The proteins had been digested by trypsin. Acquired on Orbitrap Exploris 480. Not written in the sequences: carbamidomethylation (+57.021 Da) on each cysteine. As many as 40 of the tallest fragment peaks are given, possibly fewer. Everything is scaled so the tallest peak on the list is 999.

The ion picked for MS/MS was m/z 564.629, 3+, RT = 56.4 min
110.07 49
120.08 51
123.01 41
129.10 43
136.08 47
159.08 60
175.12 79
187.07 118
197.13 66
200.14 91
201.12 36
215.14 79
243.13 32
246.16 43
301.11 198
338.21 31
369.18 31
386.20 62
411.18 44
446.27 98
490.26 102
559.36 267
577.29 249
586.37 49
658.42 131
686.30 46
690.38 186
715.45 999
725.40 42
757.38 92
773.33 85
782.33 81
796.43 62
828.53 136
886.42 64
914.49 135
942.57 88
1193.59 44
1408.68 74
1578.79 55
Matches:
* IGISQLADHPALDDAR 90%
Observed mass: 1690.865 Da | Stretches of unproven order: G2-I3, S4-Q5, L6-H9, P10-D14
Peak assignments:
110.07 49 Imm-H
120.08 51 ?
123.01 41 ?
129.10 43 ?
136.08 47 ?
159.08 60 ?
175.12 79 y1
187.07 118 ?
197.13 66 ?
200.14 91 ?
201.12 36 ?
215.14 79 ?
243.13 32 ?
246.16 43 y2
301.11 198 ?
338.21 31 ?
369.18 31 ?
386.20 62 ?
411.18 44 ?
446.27 98 ?
490.26 102 ?
559.36 267 ?
577.29 249 ?
586.37 49 ?
658.42 131 ?
686.30 46 ?
690.38 186 ?
715.45 999 ?
725.40 42 ?
757.38 92 y7
773.33 85 ?
782.33 81 ?
796.43 62 ?
828.53 136 ?
886.42 64 ?
914.49 135 ?
942.57 88 ?
1193.59 44 y11
1408.68 74 y13
1578.79 55 y15